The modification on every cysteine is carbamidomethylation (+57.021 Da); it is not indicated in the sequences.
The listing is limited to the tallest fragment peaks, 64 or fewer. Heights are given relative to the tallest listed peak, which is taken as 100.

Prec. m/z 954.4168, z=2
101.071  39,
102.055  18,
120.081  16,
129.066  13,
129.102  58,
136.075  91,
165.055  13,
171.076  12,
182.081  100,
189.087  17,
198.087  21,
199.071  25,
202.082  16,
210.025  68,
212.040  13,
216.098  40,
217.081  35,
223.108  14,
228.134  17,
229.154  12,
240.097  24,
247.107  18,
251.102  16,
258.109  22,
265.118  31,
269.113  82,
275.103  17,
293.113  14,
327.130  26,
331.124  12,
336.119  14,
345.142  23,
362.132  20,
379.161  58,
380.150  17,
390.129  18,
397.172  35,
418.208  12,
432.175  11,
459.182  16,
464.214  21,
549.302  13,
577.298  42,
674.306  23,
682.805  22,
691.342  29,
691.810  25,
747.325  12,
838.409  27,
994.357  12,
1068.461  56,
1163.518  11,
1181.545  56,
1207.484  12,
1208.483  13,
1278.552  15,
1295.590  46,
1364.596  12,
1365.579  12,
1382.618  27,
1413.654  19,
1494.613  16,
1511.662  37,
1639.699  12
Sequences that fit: {"KYGDINFDDLNSEQSY": "confident, 99%"}
Monoisotopic mass: 1906.8221 Da
Bond coverage: 11 of 15
Organism: Homo sapiens
Measured neutral mass: 1906.819 Da
Assignments: 101.07: imm. Q, 102.06: imm. E, 120.08: imm. F, 136.08: imm. Y, 182.08: y1, 189.09: internal SE-CO, 198.09: internal QS-H2O, 199.07: internal SE-H2O, 202.08: internal NS, 216.10: internal QS, 217.08: internal SE, 228.13: internal IN, 240.10: internal EQ-H2O, 251.10: y2-H2O, 258.11: internal EQ, 269.11: y2, 327.13: internal SEQ-H2O, 331.12: internal NSE, 336.12: internal YGD, 345.14: internal SEQ, 379.16: y3-H2O, 397.17: y3, 432.18: internal SEQS, 459.18: internal NSEQ, 464.21: b4, 549.30: a5, 577.30: b5, 674.31: b6-NH3, 682.81: b12-H2O 2+, 691.34: b6, 691.81: b12 2+, 747.33: b13-H2O 2+, 838.41: b7, 1068.46: b9, 1181.55: b10, 1278.55: b11-NH3, 1295.59: b11, 1364.60: b12-H2O, 1365.58: b12-NH3, 1382.62: b12, 1511.66: b13

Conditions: Organism(s): Homo sapiens. Sample details: material: prefrontal cortex, sarkosyl-insoluble filament extract; clinical group: FTLD-TDP type C; extract: sarkosyl-insoluble, chymotrypsin digest; fraction: 2. The proteins were cleaved with chymotrypsin. These are HCD spectra acquired on Q Exactive Plus.